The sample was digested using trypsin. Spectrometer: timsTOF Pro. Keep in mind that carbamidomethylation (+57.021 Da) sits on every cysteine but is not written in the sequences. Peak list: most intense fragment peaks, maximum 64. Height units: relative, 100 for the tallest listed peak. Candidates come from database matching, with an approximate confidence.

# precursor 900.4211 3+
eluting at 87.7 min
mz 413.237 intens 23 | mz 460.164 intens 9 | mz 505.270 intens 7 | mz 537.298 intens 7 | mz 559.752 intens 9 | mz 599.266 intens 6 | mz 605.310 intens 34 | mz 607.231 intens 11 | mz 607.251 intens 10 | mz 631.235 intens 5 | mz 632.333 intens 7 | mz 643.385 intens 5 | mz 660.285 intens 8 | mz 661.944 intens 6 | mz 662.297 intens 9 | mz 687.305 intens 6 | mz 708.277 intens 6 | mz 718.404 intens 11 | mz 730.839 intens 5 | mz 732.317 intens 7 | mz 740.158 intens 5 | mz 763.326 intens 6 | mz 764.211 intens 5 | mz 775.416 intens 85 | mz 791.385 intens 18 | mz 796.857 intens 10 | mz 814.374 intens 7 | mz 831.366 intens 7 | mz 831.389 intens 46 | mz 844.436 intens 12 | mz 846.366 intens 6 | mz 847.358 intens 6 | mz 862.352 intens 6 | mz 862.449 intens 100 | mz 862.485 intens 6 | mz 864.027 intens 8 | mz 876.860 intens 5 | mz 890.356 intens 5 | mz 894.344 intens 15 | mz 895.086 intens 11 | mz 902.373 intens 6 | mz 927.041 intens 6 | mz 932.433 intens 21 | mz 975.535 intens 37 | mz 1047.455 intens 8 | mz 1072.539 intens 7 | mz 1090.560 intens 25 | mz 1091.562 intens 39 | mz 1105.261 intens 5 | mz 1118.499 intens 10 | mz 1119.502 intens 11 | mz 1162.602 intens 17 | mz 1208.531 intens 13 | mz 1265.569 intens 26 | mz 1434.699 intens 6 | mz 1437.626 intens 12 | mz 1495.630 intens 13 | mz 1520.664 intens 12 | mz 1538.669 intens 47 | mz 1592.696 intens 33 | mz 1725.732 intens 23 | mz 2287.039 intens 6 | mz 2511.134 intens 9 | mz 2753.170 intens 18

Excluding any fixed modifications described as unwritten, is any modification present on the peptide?
Yes. The peptide carries the following: oxidation on M6.

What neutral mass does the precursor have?
2698.241 Da [(m/z − 1.00728) × 3].

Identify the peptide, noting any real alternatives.
GILEDM[+15.9949]GVTDAFGDTADLSGLTEEVK, probability 99%

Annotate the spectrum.
b4+ 413.237 | y5+ 605.310 | y6+ 718.404 | b7+ 732.317 | y7+ 775.416 | y15++ 791.385 | b8+ 831.389 | y8-H2O+ 844.436 | y8+ 862.449 | b9+ 932.433 | y9+ 975.535 | b10+ 1047.455 | y10-H2O+ 1072.539 | y10+ 1090.560 | b11+ 1118.499 | b11+ isotope 1119.502 | y23++ 1208.531 | b12+ 1265.569 | y14+ 1434.699 | b14+ 1437.626 | b15-H2O+ 1520.664 | b15+ 1538.669 | y22+ 2287.039 | y24-H2O+ 2511.134